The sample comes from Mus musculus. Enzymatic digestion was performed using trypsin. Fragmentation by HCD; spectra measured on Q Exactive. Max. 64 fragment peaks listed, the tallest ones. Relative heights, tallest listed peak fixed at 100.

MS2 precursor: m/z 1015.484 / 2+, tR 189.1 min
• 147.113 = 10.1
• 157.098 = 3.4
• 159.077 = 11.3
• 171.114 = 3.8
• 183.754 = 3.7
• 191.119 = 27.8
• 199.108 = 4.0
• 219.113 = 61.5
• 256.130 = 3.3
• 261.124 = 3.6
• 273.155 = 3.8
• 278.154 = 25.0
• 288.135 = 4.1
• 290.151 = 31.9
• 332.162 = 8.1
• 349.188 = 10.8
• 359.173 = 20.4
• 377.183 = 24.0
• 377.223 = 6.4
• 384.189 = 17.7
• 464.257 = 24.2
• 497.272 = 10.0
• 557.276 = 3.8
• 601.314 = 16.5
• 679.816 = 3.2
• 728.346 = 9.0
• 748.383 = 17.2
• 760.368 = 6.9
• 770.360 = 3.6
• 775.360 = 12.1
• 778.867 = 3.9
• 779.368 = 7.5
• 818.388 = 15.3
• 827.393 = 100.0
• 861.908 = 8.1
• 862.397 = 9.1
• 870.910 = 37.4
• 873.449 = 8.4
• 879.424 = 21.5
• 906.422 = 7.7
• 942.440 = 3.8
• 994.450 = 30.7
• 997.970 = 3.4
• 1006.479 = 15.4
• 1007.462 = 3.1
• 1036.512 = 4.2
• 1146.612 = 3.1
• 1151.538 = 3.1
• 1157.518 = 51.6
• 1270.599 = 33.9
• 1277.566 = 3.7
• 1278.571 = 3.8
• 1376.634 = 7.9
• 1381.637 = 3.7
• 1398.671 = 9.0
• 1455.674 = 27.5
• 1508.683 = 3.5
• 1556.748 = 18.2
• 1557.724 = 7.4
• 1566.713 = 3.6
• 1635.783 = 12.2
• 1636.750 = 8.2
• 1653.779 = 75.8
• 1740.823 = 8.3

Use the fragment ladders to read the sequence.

The precursor at m/z 1015.484, charge 2+, has a neutral mass of 2028.953 Da.

y ions, from the C-terminus, starting at water plus a proton (19.018):
y1 147.113: +128.095 = K
y2 278.154: +131.041 = M
y3 377.223: +99.069 = V
y4 464.257: +87.034 = S
y5 601.314: +137.057 = H
y6 748.383: +147.069 = F
y7 879.424: +131.041 = M
y8 994.450: +115.026 = D
y9 1157.518: +163.068 = Y
y10 1270.599: +113.081 = L/I
y12 1455.674: +185.075 = possibly A + N, or G + Q
y14 1653.779: +198.105 = possibly P + T
y15 1740.823: +87.044 = S
Remaining mass between the last y ion and MH+: 289.14 = a stretch of undetermined residues

b ladder from the N-terminus, baseline proton = 1.007:
b2 219.113: +218.106 = possibly A + F
b3 290.151: +71.038 = A
b4 377.183: +87.032 = S
b ion 760.368: +383.185 = a stretch of undetermined residues
b ion 873.449: +113.081 = L/I
b ion 1036.512: +163.063 = Y
b ion 1151.538: +115.026 = D
b ion 1566.713: +415.175 = a stretch of undetermined residues

So far the sequence reads [gap 218.106]AS[gap 198.105][gap 185.075]LYDMFHSVMK, with masses in place of the unread parts. L is written for L/I.

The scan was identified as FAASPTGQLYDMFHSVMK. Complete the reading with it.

- FA: calculated 218.106, observed 218.106
- PT: calculated 198.100, observed 198.105
- GQ: calculated 185.080, observed 185.075
Its calculated mass is 2028.944 Da, and the precursor gives 2028.953.

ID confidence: secure
Fragment ions: y1 at 147.113; int(AS) at 159.077; int(PT-28) at 171.114; a2 at 191.119; int(PT) at 199.108; b2 at 219.113; int(ASP) at 256.130; y2-17 at 261.124; y2 at 278.154; b3 at 290.151; a4 at 349.188; b4-18 at 359.173; b4 at 377.183; y3 at 377.223; int(PTGQ) at 384.189; y4 at 464.257; int(PTGQL) at 497.272; b6-18 at 557.276; y5 at 601.314; y12^2 at 728.346; y6 at 748.383; b8 at 760.368; y13-17^2 at 770.360; y13^2 at 778.867; y14-18^2 at 818.388; y14^2 at 827.393; y15-18^2 at 861.908; y7-17 at 862.397; y15^2 at 870.910; b9 at 873.449; y7 at 879.424; y16^2 at 906.422; y8 at 994.450; p-18^2 at 1006.479; b10 at 1036.512; b11 at 1151.538; y9 at 1157.518; y10 at 1270.599; y11-17 at 1381.637; y12 at 1455.674; b14 at 1566.713; y14-18 at 1635.783; y14-17 at 1636.750; y14 at 1653.779; y15 at 1740.823